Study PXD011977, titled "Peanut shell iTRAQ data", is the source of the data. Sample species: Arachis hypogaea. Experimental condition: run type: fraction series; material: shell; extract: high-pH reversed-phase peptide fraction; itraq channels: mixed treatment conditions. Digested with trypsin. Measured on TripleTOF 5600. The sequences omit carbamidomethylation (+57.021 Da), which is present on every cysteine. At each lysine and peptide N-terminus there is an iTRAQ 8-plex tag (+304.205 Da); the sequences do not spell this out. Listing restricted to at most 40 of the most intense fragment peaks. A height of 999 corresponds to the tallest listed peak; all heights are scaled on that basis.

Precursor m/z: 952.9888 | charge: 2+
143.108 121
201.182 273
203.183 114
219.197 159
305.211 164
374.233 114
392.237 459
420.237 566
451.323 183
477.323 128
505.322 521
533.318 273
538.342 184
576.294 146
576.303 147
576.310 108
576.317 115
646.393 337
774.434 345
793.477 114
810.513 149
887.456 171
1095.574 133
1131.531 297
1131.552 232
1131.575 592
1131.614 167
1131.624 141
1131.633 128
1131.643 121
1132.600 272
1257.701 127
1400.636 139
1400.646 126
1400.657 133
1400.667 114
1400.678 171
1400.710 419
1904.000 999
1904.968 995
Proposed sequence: SIPGDPFPVDGSVASR
Match confidence: strong
Theoretical neutral mass: 1903.9946 Da; Precursor error: -16.6 ppm; Bonds covered: 4 of 15; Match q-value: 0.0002; Measured neutral mass: 1903.963 Da; Order not fixed by the main ion series: S1-I2, P3-D5, P6-F7, P8-D10, G11-R16
Peak labels:
576.310  y6
887.456  y9
1131.575  y11
1400.678  y14
505.322  b2
774.434  b5
305.211  cleaved tag